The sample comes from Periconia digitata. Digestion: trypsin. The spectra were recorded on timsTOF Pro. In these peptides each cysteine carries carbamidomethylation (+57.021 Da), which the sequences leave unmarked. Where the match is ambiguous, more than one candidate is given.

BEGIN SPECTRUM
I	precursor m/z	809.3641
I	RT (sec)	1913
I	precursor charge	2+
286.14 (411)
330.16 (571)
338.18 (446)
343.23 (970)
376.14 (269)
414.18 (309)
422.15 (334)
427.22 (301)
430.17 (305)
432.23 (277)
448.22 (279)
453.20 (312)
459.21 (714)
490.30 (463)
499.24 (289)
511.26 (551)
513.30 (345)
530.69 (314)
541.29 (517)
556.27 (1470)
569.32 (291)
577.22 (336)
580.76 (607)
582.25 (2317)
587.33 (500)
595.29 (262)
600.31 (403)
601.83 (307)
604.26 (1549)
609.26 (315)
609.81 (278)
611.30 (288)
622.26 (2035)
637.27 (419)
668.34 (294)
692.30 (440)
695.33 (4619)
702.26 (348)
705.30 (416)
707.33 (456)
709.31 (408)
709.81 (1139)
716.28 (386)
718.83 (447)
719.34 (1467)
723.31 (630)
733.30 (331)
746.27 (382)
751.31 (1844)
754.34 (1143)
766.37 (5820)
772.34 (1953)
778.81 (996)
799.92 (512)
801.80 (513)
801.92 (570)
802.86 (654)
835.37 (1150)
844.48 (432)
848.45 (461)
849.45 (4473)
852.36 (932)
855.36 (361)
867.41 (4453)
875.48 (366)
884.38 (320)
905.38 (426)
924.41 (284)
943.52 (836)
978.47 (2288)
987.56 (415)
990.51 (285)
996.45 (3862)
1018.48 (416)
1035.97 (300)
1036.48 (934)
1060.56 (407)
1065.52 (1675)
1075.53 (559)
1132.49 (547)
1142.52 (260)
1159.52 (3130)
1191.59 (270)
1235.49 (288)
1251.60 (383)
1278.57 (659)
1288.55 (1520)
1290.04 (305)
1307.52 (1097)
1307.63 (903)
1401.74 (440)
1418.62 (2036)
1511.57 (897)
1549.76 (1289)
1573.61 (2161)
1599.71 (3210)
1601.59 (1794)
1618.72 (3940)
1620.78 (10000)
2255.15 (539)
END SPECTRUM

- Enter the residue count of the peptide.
  It contains 13 residues.

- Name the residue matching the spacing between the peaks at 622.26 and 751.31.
  It works out to 129.05, which fits glutamate (E) (residue mass 129.04).

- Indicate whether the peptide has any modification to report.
  No modification to report.

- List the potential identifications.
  {"SLEEYETALEDYR": 0.99}

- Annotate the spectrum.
  338.18 (y2+) | 453.20 (y3+) | 582.25 (y4+) | 695.33 (y5+) | 766.37 (y6+) | 867.41 (y7+) | 996.45 (y8+) | 1159.52 (y9+) | 1288.55 (y10+) | 709.31 (y11++) | 330.16 (b3+) | 459.21 (b4+) | 622.26 (b5+) | 751.31 (b6+) | 852.36 (b7+) | 1036.48 (b9+) | 604.26 (b5-H2O+) | 733.30 (b6-H2O+) | 905.38 (b8-H2O+) | 1018.48 (b9-H2O+) | 723.31 (a6+)